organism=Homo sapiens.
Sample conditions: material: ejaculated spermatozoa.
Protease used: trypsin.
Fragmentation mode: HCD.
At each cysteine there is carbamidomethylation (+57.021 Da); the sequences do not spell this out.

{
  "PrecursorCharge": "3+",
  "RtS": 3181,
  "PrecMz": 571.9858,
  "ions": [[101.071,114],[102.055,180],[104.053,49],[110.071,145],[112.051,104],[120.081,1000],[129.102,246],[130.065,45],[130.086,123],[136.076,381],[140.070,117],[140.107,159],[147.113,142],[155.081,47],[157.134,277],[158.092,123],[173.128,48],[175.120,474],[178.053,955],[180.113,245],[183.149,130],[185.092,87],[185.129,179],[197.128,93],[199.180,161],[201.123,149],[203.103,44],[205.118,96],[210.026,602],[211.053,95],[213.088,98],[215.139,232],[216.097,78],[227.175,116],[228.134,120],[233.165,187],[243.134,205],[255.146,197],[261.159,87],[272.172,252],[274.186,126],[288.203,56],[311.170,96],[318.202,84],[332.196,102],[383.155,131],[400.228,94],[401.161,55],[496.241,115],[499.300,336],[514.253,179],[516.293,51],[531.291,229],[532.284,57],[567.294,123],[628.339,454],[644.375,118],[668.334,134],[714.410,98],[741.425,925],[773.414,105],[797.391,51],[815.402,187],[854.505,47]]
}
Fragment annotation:
  101.071 imm. Q
  102.055 a1
  158.092 y1-NH3
  175.120 y1
  203.103 a2
  213.088 b2-H2O
  255.146 y2-NH3
  272.172 y2
  400.228 y3
  401.161 b4-H2O
  499.300 y4
  514.253 b5-H2O
  628.339 y5
  741.425 y6
  854.505 y7
Candidate: ETSTLINTILEVQPR - very high, 99%
Formula: C74H128N20O26
Calculated mass: 1712.9309 Da
Explained intensity: 29%
Protein: Dynein axonemal heavy chain 6 (DNAH6, Q9C0G6)
Species: Homo sapiens
Measured neutral mass: 1712.936 Da
Order taken from the database: E1-T8